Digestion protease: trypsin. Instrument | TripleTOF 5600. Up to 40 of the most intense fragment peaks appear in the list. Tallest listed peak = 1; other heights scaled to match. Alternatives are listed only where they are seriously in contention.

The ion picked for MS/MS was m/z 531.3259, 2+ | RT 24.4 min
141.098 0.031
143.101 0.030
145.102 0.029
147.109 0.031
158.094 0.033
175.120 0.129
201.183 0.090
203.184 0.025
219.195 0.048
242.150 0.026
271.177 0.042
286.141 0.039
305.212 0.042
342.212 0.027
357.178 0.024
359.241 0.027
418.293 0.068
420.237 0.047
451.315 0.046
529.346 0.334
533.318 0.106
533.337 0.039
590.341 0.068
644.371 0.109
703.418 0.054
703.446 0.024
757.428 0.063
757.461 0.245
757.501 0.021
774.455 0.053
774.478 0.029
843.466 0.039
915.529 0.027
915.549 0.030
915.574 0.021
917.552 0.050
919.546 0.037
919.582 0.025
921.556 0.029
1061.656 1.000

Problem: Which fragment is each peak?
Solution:
175.120: y1
359.241: y3
529.346: y5
644.371: y6
418.293: b1
533.318: b2
590.341: b3
703.418: b4
774.455: b5
158.094: y1-NH3
271.177: y2-NH3
342.212: y3-NH3
1061.656: p
242.150: internal GLA
305.212: cleaved tag

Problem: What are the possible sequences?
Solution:
1. [iTRAQ8plex]-IDGLALR: 0.99

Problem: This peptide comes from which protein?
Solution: Carbamoyl phosphate synthase arginine-specific large chain, chloroplastic (Ahy_A07g036603, A0A445CGJ6), residues 1050 to 1056; number of other genes with the same peptide: 5.

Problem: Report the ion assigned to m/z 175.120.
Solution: Identity of m/z 175.120: y1 - the last residue (R), charge 1+.